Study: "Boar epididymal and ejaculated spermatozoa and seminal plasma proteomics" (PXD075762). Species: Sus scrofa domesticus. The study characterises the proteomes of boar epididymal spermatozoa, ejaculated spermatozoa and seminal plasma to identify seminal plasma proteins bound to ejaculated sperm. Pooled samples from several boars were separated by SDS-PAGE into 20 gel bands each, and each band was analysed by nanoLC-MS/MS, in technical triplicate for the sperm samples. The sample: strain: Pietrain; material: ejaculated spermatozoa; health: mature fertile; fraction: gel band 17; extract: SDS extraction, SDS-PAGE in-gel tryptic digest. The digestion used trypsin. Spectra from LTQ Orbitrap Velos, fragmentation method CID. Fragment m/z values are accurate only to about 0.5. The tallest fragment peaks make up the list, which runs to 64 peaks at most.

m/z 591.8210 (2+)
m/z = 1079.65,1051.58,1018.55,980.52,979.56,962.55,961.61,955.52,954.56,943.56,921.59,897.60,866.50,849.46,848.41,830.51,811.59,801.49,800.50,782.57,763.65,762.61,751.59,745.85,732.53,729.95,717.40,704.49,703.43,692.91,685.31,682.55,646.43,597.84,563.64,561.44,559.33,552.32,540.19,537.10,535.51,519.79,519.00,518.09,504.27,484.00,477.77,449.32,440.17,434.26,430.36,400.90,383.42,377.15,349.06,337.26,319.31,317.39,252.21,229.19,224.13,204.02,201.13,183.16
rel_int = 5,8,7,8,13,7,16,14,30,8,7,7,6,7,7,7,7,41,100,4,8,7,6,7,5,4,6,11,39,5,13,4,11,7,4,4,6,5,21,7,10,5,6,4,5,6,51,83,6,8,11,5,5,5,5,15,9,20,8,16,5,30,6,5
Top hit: LDGPPGSEIIGK
How sure: near certain
Mods: none
Chemical formula: C52H87N13O18
Calculated mass: 1181.6292 Da
Mass error: -1.5 ppm
Intensity explained: 69%
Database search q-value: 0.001
Cleavage: one end was not made by the enzyme
Explained peaks: 204.02 is y2, 317.39 is y3, 430.36 is y4, 559.33 is y5, 646.43 is y6, 703.43 is y7, 800.50 is y8, 400.90 is y8^2+, 897.60 is y9, 449.32 is y9^2+, 954.56 is y10, 477.77 is y10^2+, 535.51 is y11^2+, 229.19 is b2, 866.50 is b9, 979.56 is b10, 782.57 is y8-18, 1051.58 is y11-18, 848.41 is b9-18, 961.61 is b10-18, 1018.55 is b11-18, 201.13 is a2, 704.49 is y7 M+1, 801.49 is y8 M+1, 955.52 is y10 M+1, 962.55 is b10-18 M+1, 980.52 is b10 M+1